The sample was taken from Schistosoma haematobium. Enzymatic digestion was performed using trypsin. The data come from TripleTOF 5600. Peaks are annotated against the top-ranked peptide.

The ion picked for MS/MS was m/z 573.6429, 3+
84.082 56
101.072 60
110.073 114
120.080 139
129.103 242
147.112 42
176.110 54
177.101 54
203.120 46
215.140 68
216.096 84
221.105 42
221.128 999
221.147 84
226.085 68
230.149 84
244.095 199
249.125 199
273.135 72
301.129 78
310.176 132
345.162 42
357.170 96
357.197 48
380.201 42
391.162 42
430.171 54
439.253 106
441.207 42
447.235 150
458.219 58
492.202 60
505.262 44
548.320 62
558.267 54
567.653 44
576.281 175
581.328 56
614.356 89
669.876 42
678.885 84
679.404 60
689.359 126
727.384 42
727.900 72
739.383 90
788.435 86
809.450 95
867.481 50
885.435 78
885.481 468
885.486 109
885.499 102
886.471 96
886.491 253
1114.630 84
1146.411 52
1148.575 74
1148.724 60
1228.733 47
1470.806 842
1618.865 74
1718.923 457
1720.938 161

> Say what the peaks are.
84.082 → K-NH3 immonium
110.073 → H immonium
120.080 → F immonium
129.103 → y1-H2O
147.112 → y1
215.140 → internal LT
221.128 → a2
226.085 → internal NE-H2O
230.149 → internal TK
244.095 → internal NE
249.125 → b2
273.135 → internal HY-CO
301.129 → internal HY
310.176 → y2
345.162 → b3-H2O
391.162 → internal FNE
430.171 → internal EHY
439.253 → internal PVIE
447.235 → y3
492.202 → b4
558.267 → y4-H2O
576.281 → y4
614.356 → y10(2+)
669.876 → y11-H2O(2+)
678.885 → y11(2+)
689.359 → y5
727.384 → y12-NH3(2+)
739.383 → internal PVIEHY
788.435 → y6
809.450 → y13(2+)
867.481 → y7-H2O
885.481 → y7
1114.630 → y9
1470.806 → y12
1718.923 → prec

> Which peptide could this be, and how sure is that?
{"TFNELTKPVIEHYK": "99%"}

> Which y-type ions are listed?
y1, y2, y3, y4, y5, y6, y7, y9, y10, y11, y12 and y13.